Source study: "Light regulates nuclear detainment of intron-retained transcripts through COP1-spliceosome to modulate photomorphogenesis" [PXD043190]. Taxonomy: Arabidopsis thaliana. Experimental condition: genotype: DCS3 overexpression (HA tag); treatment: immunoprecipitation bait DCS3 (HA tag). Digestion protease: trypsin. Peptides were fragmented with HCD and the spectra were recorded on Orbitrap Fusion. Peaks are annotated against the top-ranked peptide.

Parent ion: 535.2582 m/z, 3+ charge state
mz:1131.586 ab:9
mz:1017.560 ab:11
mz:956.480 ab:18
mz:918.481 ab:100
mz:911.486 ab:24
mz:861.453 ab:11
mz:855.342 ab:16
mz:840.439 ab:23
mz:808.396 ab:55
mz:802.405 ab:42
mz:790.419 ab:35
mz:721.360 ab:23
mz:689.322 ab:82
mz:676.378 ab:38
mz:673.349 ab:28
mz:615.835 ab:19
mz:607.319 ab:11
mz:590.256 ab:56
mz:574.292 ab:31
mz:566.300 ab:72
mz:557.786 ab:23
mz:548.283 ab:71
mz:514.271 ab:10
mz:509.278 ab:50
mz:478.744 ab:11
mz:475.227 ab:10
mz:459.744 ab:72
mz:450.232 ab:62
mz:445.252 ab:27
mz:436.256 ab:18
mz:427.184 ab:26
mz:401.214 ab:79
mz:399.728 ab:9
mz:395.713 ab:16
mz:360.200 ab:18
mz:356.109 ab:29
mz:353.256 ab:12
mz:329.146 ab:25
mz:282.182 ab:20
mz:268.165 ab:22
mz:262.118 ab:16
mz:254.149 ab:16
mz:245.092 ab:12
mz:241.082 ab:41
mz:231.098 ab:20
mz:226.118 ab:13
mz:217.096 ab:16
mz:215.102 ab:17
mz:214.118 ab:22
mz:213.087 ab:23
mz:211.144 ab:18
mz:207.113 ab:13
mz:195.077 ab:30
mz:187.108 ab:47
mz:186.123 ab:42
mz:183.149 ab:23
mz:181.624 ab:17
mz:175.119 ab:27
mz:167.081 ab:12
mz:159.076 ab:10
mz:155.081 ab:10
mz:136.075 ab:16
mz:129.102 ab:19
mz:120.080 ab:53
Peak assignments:
- y8, 918.481
- y3, 401.214
- y10++, 566.300
- y8++, 459.744
- y4, 548.283
- imm F, 120.080
- y9++, 509.278
- int. DV-CO, 187.108
- int. VN-CO, 186.123
- b2-H2O, 241.082
- y5, 676.378
- y6, 790.419
- b3-H2O, 356.109
- y12++, 673.349
- y1, 175.119
- int. DVN, 329.146
- y10-NH3++, 557.786
- int. VN, 214.118
- a2, 231.098
- y11++, 615.835
- int. DV, 215.102
- y6++, 395.713
- y7, 861.453
- y11-NH3++, 607.319
- y9, 1017.560
- y10, 1131.586
Proposed sequence: EEDVNVGANKFPER
Match probability: 90%
Mods: none
Chemical formula: C68H106N20O25
Mass error: -6.9 ppm
Bonds covered: 11 of 13
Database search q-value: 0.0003
From protein: Probable aquaporin PIP1-5 (PIP1-5, Q8LAA6)
Location: 5-18
Taxon: Arabidopsis thaliana
Observed mass: 1602.753 Da
Residues whose order the peaks leave open: P12-E13